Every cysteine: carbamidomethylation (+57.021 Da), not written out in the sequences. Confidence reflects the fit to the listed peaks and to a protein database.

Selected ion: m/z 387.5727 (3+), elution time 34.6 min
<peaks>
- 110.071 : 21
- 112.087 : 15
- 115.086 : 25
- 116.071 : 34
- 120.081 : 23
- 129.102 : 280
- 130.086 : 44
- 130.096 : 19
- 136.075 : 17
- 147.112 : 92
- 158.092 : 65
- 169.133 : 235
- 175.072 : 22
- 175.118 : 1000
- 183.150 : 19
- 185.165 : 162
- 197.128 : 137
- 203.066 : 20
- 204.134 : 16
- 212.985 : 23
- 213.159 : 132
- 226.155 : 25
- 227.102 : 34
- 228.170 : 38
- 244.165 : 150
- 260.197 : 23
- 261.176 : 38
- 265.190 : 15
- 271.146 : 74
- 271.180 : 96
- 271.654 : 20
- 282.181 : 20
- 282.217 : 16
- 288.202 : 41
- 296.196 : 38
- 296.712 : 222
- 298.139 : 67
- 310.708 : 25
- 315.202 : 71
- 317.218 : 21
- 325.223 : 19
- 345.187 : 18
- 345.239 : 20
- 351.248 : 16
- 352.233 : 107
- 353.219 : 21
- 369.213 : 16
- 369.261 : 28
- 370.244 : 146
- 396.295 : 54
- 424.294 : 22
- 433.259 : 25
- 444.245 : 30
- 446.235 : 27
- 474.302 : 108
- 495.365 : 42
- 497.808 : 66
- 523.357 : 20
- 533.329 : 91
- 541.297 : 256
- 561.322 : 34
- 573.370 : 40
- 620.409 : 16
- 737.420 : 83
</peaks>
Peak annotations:
  147.11 y1 +K
  244.17 y2 +P
  315.20 y3 +A
  444.25 y4 +E
  541.30 y5 +P
  737.42 y7 +PV
  369.21 y7²⁺
  433.26 y8²⁺ +K
  197.13 b2 +PV
  296.20 b3 +V
  424.29 b4 +K
  261.18 b5²⁺ +P
  620.41 b6 +V
  310.71 b6²⁺
  129.10 y1-H2O
  130.09 y1-NH3
  226.16 y2-H2O
  204.13 b4-NH3²⁺
  169.13 a2
  396.30 a4
  298.14 PEA internal
  325.22 VKP internal
Top candidate: PVVKPVPEAPK (99%)
Modifications: none
Precursor error: -0.2 ppm
Cleavages seen: 9 of 10

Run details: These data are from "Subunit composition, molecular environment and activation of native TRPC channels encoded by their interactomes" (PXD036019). Species in the dataset: Mus musculus and Rattus norvegicus. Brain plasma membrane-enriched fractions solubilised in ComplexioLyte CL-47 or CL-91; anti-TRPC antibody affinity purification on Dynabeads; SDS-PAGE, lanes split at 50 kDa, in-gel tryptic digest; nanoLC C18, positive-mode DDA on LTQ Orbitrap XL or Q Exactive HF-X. Conditions of this sample: material: brain plasma membrane-enriched fraction; genotype: TRPC1 knockout; treatment: affinity purification with anti-TRPC1 antibodies (1A+1B); extract: solubilised in ComplexioLyte CL-91. Peptides were generated by digestion with trypsin.